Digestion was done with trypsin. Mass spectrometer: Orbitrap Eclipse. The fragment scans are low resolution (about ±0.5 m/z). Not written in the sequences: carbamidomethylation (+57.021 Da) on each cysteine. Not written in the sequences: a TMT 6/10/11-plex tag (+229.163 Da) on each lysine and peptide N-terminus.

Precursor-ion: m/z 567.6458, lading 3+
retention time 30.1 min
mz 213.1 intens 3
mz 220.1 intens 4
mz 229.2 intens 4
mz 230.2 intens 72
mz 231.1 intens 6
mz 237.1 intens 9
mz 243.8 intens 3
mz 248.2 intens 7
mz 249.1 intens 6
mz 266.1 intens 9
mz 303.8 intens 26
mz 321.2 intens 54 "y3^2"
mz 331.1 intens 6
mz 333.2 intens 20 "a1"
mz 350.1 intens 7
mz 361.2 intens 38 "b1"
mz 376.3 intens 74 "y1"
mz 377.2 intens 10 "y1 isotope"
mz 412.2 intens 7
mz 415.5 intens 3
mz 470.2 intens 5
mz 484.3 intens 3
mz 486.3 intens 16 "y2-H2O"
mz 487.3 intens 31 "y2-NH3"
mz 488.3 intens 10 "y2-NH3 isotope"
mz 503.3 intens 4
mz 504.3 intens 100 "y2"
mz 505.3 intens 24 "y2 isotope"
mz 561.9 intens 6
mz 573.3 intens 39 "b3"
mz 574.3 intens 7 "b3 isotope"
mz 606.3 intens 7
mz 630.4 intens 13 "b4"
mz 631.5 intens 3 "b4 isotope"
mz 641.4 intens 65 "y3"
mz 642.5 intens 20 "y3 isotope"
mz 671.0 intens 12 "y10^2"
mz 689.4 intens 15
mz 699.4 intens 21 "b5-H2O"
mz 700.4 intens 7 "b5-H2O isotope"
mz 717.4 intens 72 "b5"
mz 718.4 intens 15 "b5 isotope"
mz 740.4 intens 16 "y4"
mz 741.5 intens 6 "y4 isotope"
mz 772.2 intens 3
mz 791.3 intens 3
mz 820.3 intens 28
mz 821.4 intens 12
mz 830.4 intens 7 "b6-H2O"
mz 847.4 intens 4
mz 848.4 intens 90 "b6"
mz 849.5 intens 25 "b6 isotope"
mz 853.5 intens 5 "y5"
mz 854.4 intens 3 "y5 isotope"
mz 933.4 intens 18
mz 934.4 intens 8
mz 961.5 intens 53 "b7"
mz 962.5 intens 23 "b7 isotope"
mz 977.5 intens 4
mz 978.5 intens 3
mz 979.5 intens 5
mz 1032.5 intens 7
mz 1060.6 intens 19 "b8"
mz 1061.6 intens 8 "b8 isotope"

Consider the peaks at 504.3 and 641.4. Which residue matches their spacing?
The separation is 137.1, consistent with histidine (H) at residue mass 137.1.

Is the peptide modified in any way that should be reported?
No.

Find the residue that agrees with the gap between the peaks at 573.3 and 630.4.
gap=57.1; residue=glycine (G); residue mass=57.0

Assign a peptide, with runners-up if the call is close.
MPDGSMLVHQK (confident, 99%)

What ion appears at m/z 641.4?
Ion: y3. m/z: 641.4. Corresponds to the last 3 residues (HQK), charge 1+.

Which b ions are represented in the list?
b1, b3, b4, b5, b6, b7 and b8.